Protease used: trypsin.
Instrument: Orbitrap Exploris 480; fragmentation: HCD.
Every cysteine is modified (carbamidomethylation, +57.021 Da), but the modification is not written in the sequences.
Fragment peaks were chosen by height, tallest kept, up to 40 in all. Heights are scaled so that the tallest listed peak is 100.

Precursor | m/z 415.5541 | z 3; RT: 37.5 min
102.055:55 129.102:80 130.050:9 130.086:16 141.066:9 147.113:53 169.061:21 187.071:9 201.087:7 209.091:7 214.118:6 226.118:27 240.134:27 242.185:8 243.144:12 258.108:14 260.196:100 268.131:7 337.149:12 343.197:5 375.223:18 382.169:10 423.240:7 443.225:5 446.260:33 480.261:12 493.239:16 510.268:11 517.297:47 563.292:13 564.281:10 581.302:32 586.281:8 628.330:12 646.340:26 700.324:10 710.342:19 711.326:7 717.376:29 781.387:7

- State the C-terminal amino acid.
  Residue: lysine (K).

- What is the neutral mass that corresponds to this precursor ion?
  Evaluating 3 × (m/z − 1.00728) gives 1243.640 Da.

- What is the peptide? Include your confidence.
  EGVNKAEAADIK (99%)

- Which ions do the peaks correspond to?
  a1: 102.055
y1-H2O: 129.102
y1-NH3: 130.086
y1: 147.113
b2-H2O: 169.061
b2: 187.071
int. AE: 201.087
int. VN: 214.118
y2-H2O: 242.185
int. NK: 243.144
int. AAD: 258.108
y2: 260.196
b3-H2O: 268.131
y3: 375.223
b4-H2O: 382.169
y8^2+: 423.240
int. NKAE: 443.225
y4: 446.260
y9^2+: 480.261
b5-H2O: 510.268
y5: 517.297
b6-H2O: 581.302
y6-H2O: 628.330
y6: 646.340
b7-H2O: 710.342
b7-NH3: 711.326
y7: 717.376
b8-H2O: 781.387

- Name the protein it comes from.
  Large ribosomal subunit protein bL12 (rplL, Q1MIF0, Rhizobium johnstonii), residues 101 to 112; it is shared, with other genes numbering 1.

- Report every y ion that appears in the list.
  y1, y2, y3, y4, y5, y6, y7, y8 and y9.

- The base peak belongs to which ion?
  Peak m/z 260.196 -> y2: the last 2 residues (IK), charge 1+.